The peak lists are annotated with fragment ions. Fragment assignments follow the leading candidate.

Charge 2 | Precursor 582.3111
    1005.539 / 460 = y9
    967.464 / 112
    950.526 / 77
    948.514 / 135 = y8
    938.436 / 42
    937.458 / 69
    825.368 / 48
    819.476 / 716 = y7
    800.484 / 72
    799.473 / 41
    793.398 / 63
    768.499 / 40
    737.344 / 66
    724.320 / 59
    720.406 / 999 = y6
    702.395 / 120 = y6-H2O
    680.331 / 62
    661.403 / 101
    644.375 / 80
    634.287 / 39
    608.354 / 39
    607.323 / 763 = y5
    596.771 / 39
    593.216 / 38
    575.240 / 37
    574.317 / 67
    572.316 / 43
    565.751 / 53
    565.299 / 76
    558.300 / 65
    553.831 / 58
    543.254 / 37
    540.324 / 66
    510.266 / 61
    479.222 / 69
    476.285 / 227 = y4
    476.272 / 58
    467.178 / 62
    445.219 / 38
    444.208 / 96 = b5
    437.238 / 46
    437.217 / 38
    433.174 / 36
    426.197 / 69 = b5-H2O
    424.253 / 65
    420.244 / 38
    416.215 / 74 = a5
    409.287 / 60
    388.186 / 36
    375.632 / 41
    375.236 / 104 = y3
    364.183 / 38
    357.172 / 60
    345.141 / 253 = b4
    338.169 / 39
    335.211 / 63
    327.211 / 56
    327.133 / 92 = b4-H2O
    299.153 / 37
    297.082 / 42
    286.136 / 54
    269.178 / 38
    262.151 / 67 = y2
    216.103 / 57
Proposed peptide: SAGEVLMTISR - near certain, 99%
Mods: none
Formula: C48H86N14O17S
Calculated mass: 1162.6016 Da
Mass error: +5.2 ppm
Bonds covered: 8 of 10
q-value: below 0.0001
Protein match: WD repeat and FYVE domain-containing protein 3 (WDFY3, Q8IZQ1)
Position in protein: 234-244
Observed mass: 1162.608 Da
Residues whose order the peaks leave open: S1-A2, S10-R11

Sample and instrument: The sample derives from Homo sapiens. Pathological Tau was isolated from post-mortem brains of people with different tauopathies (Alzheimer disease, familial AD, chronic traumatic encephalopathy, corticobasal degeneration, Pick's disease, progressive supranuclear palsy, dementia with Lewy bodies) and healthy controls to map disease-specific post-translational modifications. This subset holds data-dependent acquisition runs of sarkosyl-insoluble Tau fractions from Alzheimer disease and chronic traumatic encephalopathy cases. The protein sample was treated with trypsin for digestion. The instrument was timsTOF Pro.